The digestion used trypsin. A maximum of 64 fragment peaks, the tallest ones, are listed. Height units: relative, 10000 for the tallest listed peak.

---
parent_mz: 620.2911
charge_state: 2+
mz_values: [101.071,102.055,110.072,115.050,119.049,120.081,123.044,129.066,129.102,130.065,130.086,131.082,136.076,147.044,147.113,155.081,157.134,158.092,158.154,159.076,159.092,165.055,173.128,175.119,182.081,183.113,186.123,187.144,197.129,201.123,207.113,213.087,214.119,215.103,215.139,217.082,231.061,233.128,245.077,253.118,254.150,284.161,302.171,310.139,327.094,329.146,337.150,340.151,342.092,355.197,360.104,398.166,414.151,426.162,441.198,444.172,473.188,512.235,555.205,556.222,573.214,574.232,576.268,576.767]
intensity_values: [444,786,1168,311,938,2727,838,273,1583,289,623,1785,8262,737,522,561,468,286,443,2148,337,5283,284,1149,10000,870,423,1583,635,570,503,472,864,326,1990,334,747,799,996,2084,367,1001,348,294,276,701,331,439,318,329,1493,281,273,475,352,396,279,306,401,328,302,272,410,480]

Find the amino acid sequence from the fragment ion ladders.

Since the precursor at m/z 620.2911 has charge 2+, its neutral mass is 1238.568 Da.

With water plus a proton (19.018) as the starting point, the y ladder from the C-terminus reads:
y1 182.081: +163.063 = Y
y2 253.118: +71.037 = A
y3 340.151: +87.033 = S
Taking the last y ion from MH+ leaves 899.42 = a gap that this step does not resolve

b series read N-terminus first; origin at a proton (1.007):
b 115.050: +114.043 = perhaps N, or G + G
b 214.119: +99.069 = V
b 329.146: +115.027 = D
b 444.172: +115.026 = D
b 573.214: +129.042 = E

Between the cleavages of b 573.214 and y 340.151, by the precursor mass: 327.22 = a gap that this step does not resolve

These singly charged ions give only part of the sequence: (114.043 Da)VDDE(327.22 Da)SAY.

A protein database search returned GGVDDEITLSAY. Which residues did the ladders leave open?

GG accounts for the 114.043 gap (calc. 114.043).
ITL accounts for the 327.22 gap (calc. 327.216).
The whole peptide comes to 1238.567 Da, against 1238.568 measured.

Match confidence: confident
Ions assigned:
ion	m/z
imm E	102.055
b2	115.050
imm Y	136.076
y1	182.081
a3	186.123
b3	214.119
y2	253.118
internal TLS-H2O	284.161
internal TLS	302.171
b4	329.146
y3	340.151
internal DDE-H2O	342.092
internal DDE	360.104
b5-H2O	426.162
b5	444.172
internal DDEI	473.188
b6-H2O	555.205
b6	573.214